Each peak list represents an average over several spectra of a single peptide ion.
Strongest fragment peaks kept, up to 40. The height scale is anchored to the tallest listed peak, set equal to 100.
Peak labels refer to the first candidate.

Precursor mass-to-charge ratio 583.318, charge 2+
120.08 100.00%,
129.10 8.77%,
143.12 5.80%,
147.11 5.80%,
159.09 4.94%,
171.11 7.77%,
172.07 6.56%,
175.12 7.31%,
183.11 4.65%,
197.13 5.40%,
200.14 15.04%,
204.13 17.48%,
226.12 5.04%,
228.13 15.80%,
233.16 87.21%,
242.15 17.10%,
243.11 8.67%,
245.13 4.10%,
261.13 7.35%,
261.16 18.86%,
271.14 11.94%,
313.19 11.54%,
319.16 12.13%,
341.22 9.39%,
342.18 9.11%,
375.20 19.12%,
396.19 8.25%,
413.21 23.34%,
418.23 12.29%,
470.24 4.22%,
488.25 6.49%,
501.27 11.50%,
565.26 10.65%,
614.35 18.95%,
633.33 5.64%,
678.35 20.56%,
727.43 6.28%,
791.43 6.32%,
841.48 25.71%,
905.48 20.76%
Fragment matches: y1 at 147.11; y2 at 204.13; y3 at 319.16; y4 at 418.23; y5 at 565.26; y6 at 678.35; y7 at 791.43; y8 at 905.48; b2 at 261.16; b3 at 375.20; y1-H2O at 129.10; y5-CH4SO at 501.27; y6-CH4SO at 614.35; y7-CH4SO at 727.43; y8-CH4SO at 841.48; a2 at 233.16; NI-CO internal at 200.14; NI internal at 228.13; LM(+15.99) internal at 261.13; NIL internal at 341.22; NILM(+15.99) internal at 488.25; imm(F) at 120.08
Best candidate: (+14.02)-FVNILM(+15.99)VDGK
Certainty: secure
Modified residues: methylation on the N-terminus and oxidation on M6
Chemical formula: C53H88N12O15S
Calculated monoisotopic mass: 1164.6213 Da
Bonds covered: 8 of 9
From protein: Small ribosomal subunit protein uS7 (rpsG, P02359)
Protein's organism: Escherichia coli

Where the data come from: Taxonomy: Escherichia coli. Fragmented by HCD.